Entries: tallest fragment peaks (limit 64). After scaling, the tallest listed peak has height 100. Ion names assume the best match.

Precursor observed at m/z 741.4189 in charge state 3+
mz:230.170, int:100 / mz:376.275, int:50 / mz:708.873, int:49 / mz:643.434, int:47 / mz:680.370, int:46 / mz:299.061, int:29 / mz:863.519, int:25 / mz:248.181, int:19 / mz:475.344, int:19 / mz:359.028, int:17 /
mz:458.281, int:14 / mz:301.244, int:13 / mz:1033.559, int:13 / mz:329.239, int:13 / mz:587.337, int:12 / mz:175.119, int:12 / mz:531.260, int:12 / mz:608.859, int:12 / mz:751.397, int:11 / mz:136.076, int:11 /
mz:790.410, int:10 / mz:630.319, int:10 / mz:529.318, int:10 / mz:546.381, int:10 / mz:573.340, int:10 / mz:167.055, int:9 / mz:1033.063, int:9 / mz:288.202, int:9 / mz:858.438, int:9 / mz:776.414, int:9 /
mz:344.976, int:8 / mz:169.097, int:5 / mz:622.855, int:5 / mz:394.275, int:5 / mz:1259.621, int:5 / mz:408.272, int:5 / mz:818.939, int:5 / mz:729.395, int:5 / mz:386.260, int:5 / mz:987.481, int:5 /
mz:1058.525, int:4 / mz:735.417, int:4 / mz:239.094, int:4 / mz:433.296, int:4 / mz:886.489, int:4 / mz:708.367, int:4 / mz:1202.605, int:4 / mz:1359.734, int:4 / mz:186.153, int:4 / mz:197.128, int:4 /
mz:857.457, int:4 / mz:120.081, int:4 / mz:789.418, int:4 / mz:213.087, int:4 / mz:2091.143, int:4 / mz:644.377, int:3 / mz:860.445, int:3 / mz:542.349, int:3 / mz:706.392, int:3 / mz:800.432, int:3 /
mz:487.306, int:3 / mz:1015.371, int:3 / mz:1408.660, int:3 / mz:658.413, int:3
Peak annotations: y1+ 376.28 | y2+ 475.34 | y3+ 546.38 | y4+ 643.43 | y6+ 863.52 | b1+ 329.24 | b2+ 458.28 | b3++ 408.27 | b6++ 587.34 | b7++ 622.86 | b8+ 1359.73 | b8++ 680.37 | b10++ 790.41 | a1+ 301.24 | precursor-H2O+++ 735.42 | internal PA 169.10 | internal EK(tmt) 487.31 | immonium Y 136.08 | cleaved tag 230.17
Leading candidate: (tmt)-VEK(tmt)PTC(cam)AN(deam)GYPAVK(tmt) [99%]
Modifications: a TMT 6/10/11-plex tag on the N-terminus, a TMT 6/10/11-plex tag on K3, carbamidomethylation on C6, deamidation on N8 and a TMT 6/10/11-plex tag on K14
Elemental formula: C91[13C]12H167N20[15N]3O28S
Mass error: -1.6 ppm
Intensity explained: 52%
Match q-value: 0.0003
Protein match: Mucin-5AC (MUC5AC, P98088)
Position in protein: 4891-4904
Organism: Homo sapiens
Observed mass: 2221.235 Da

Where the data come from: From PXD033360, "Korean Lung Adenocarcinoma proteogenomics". The material is from Homo sapiens. The sample: material: lung tissue; clinical group: never-smoker lung adenocarcinoma without EGFR or ALK alteration; extract: tryptic peptides, high-pH reversed-phase fraction, global proteome; fraction: 10. Digestion enzyme: trypsin. Instrument and fragmentation method: Q Exactive, HCD.